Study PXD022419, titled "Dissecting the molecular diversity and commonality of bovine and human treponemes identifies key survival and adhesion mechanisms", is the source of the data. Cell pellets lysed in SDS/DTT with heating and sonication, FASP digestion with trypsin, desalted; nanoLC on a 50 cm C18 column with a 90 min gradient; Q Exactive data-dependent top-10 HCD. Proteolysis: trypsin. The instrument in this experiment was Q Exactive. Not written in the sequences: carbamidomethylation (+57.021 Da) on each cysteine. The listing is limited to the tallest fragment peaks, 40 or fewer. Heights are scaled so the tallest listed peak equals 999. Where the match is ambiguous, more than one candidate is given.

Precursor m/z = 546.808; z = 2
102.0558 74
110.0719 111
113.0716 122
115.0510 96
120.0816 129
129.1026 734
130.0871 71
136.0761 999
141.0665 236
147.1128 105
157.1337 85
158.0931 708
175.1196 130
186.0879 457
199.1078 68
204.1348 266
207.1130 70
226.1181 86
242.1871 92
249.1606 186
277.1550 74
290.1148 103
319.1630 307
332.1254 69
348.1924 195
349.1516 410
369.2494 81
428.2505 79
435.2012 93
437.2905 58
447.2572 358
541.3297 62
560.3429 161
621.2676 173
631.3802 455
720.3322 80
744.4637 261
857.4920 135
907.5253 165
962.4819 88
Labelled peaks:
* 147.1128 = y_1 +K
* 204.1348 = y_2 +G
* 319.1630 = y_3 +D
* 447.2572 = y_4 +K
* 560.3429 = y_5 +I
* 631.3802 = y_6 +A
* 744.4637 = y_7 +I
* 907.5253 = y_8 +Y
* 186.0879 = b_2 +NA
* 349.1516 = b_3 +Y
* 129.1026 = y_1-H2O
* 130.0871 = y_1-NH3
* 332.1254 = b_3-NH3
* 158.0931 = a_2
* 242.1871 = IK internal
* 249.1606 = YI-CO internal
* 277.1550 = YI internal
* 348.1924 = AYI internal
* 428.2505 = AIKD internal
* 136.0761 = Y immonium
Assignment: NAYIAIKDGK (0.95)
Modified residues: none; Theoretical neutral mass: 1091.5975 Da; Backbone bonds with an ion: 8 of 9; Measured neutral mass: 1091.601 Da; Residues the ladder does not order: N1-A2